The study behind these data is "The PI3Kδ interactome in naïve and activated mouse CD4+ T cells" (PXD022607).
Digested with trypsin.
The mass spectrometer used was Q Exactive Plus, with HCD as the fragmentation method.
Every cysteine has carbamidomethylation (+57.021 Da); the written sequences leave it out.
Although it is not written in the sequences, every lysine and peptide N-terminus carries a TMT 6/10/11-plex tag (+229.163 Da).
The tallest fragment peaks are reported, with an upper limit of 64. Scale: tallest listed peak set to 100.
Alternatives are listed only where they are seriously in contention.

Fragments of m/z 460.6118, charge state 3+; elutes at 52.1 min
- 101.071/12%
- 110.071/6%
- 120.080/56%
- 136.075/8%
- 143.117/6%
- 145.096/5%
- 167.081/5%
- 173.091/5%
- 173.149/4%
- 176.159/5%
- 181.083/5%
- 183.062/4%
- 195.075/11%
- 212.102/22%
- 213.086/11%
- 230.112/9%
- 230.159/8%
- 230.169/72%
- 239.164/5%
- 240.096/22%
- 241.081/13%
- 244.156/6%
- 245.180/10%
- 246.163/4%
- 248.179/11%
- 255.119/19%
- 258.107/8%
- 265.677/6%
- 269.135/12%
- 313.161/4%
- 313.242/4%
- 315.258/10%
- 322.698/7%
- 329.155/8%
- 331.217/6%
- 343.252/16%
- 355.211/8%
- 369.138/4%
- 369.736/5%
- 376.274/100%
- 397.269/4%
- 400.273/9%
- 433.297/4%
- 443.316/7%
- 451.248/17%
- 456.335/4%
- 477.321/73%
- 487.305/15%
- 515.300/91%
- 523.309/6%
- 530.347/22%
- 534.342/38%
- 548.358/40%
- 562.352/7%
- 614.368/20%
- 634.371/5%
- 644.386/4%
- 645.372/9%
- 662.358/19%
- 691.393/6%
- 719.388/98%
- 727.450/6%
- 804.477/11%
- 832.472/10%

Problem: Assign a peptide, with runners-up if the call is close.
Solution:
1. IGDFGLATK - 99%

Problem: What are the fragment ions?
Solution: F immonium = 120.08, AT-28 internal = 145.10, AT internal = 173.09, y2-18^2 = 230.16, intact tag = 230.17, y2^2 = 239.16, y3-18^2 = 265.68, a1 = 315.26, b1 = 343.25, y1 = 376.27, b2 = 400.27, y2 = 477.32, a3 = 487.31, b3 = 515.30, y3-18 = 530.35, y3 = 548.36, a5 = 691.39, b5 = 719.39, a6 = 804.48, b6 = 832.47

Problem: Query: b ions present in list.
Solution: b1, b2, b3, b5 and b6.

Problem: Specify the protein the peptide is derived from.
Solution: Serine/threonine-protein kinase PLK1 (Plk1, Q07832), residues 192 to 200.

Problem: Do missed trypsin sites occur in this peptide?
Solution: No missed sites.

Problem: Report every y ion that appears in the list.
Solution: y1, y2 and y3.